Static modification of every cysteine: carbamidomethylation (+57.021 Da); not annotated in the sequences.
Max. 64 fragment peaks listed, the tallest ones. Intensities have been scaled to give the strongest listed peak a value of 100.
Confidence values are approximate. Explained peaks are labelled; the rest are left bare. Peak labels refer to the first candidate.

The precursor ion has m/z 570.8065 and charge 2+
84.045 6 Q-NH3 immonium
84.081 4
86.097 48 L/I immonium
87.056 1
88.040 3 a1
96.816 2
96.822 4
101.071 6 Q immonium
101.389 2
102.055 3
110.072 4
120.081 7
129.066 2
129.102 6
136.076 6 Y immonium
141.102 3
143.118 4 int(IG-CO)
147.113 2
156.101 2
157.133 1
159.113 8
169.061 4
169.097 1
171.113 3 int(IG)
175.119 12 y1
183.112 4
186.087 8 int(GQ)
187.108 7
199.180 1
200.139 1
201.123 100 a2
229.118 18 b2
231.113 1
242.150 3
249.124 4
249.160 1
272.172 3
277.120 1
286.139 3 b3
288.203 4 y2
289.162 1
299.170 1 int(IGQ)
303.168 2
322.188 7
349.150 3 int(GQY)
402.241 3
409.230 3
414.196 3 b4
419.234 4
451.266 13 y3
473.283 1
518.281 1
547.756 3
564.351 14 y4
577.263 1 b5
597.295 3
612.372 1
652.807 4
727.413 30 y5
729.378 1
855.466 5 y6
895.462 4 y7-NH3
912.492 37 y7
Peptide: DIGQYIYLR
Chance of being right: 99%
Elemental formula: C53H81N13O15; Theoretical neutral mass: 1139.5975 Da; Precursor error: +0.8 ppm; Explained intensity: 74%; Protein match: 2-octaprenylphenol hydroxylase (ubiI, P25535); Organism: Escherichia coli; Neutral mass: 1139.598 Da

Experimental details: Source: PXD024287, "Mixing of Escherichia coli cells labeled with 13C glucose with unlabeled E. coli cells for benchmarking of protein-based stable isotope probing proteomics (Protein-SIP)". Taxonomy: Escherichia coli. Experimental condition: strain: K-12; material: cell pellet; medium: M9 minimal medium with glucose. Proteolysis: trypsin. Fragmentation by HCD; spectra measured on Q Exactive Plus.